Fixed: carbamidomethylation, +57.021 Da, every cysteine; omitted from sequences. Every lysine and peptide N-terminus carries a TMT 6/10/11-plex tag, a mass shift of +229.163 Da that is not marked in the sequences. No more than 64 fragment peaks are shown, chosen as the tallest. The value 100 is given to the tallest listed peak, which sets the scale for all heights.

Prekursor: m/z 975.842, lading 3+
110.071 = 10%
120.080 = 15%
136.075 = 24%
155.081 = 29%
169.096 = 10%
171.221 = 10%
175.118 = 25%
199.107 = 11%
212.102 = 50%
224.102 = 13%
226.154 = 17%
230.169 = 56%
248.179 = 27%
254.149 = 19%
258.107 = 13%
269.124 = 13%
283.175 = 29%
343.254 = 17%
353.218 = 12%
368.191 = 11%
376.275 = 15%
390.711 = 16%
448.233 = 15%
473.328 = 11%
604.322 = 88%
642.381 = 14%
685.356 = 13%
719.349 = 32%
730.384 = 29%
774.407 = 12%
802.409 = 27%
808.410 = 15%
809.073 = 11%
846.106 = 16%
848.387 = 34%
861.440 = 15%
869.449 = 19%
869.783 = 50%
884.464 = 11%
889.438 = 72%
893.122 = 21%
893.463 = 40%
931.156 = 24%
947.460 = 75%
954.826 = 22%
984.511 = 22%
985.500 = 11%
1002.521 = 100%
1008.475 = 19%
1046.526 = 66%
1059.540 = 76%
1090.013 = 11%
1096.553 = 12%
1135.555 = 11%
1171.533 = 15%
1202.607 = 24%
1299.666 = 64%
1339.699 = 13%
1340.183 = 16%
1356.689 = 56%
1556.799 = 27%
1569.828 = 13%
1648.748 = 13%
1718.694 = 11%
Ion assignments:
| m/z | ion |
|---|---|
| 175.118 | y1 |
| 448.233 | y3 |
| 604.322 | y5 |
| 719.349 | y6 |
| 848.387 | y7 |
| 947.460 | y8 |
| 1046.526 | y9 |
| 1202.607 | y11 |
| 1299.666 | y12 |
| 1356.689 | y13 |
| 1556.799 | y15 |
| 343.254 | b1 |
| 642.381 | b4 |
| 802.409 | b5 |
| 889.438 | b6 |
| 1002.521 | b7 |
| 1059.540 | b8 |
| 1569.828 | b13 |
| 984.511 | b7-H2O |
| 985.500 | b7-NH3 |
| 774.407 | a5 |
| 861.440 | a6 |
| 155.081 | int. GP |
| 212.102 | int. PN |
| 254.149 | int. PGV |
| 269.124 | int. GPN |
| 353.218 | int. PGVV |
| 368.191 | int. GPNV |
| 230.169 | whole tag |
Proposed sequence: IGQNCSIGPNVSLGPGVVVEDGVCIR
P(correct): 0.99
Mods: only the fixed ones; Theoretical neutral mass: 2924.5051 Da; Intensity explained: 64%; Bonds covered: 17 of 25; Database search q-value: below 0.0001; Protein: mannose-1-phosphate guanylyltransferase (GMPPB, A0ABI7ZRE7); Position in protein: 193-218; Protein's organism: Felis catus; Observed mass: 2924.504 Da; Order not shown by the fragments: G2-N4, P9-V11, S12-L13, G16-V17, G22-V23, C24-I25

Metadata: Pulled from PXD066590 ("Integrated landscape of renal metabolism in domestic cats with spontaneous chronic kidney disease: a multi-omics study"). The sample was obtained from Felis catus. Sample conditions: material: kidney cortex. The peptides result from digestion with trypsin. Spectra from Orbitrap Fusion Lumos.